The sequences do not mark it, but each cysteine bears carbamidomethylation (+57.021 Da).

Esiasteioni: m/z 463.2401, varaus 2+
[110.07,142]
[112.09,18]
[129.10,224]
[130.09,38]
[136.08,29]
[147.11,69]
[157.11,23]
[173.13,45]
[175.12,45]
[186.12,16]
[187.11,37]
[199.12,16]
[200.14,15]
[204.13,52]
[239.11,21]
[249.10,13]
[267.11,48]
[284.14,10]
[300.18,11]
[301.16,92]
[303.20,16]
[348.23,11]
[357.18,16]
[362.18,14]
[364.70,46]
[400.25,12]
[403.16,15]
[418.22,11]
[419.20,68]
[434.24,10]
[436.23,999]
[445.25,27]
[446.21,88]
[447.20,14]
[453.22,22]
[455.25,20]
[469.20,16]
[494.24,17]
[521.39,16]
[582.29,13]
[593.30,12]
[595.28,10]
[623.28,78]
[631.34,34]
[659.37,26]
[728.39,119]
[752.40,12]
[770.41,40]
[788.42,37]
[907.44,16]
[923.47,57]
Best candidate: HEINEVGK
Confidence in the match: 99%
Chemical formula: C39H64N12O14
Mass error: -0.9 ppm
Matched intensity: 32%
Bonds covered: 6 of 7
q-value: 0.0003
Observed mass: 924.466 Da
Residues the ladder does not order: I3-N4
Peak identities: 110.07 (Imm-H), 129.10 (y1-H2O), 130.09 (y1-NH3), 147.11 (y1), 186.12 (y2-H2O), 187.11 (y2-NH3), 204.13 (y2), 239.11 (a2), 249.10 (b2-H2O), 267.11 (b2), 303.20 (y3), 357.18 (int(EIN)), 362.18 (b3-H2O), 494.24 (b4), 595.28 (a5), 623.28 (b5), 659.37 (y6), 770.41 (y7-H2O), 788.42 (y7)

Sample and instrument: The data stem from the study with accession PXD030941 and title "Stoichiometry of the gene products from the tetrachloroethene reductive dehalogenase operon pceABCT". The peptides come from proteins digested with trypsin. Measured on Orbitrap Exploris 480.